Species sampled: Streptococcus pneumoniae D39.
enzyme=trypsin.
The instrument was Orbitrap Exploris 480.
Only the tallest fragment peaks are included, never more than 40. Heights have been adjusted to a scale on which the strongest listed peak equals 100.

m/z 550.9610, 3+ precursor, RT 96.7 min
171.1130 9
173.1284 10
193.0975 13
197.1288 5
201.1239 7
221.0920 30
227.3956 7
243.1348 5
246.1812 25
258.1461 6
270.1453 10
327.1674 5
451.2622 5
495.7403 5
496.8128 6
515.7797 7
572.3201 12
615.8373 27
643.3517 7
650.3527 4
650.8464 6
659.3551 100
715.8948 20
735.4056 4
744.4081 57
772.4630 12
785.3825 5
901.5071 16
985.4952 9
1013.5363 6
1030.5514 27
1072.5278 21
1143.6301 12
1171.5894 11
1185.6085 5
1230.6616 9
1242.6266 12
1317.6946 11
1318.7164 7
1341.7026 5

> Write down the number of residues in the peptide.
Length: 14 residues.

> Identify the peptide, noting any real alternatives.
YGISSLEELRQEVK 0.99

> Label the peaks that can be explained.
y2 246.1812
y6 772.4630
y7 901.5071
y7++ 451.2622
y8 1030.5514
y8++ 515.7797
y9 1143.6301
y9++ 572.3201
y10 1230.6616
y10++ 615.8373
y11 1317.6946
y11++ 659.3551
y12++ 715.8948
y13++ 744.4081
b2 221.0920
y4-H2O++ 243.1348
y8-NH3 1013.5363
y11-H2O++ 650.3527
y11-NH3++ 650.8464
y13-H2O++ 735.4056
a2 193.0975
internal-GI 171.1130
internal-IS-CO 173.1284
internal-IS 201.1239
internal-GIS 258.1461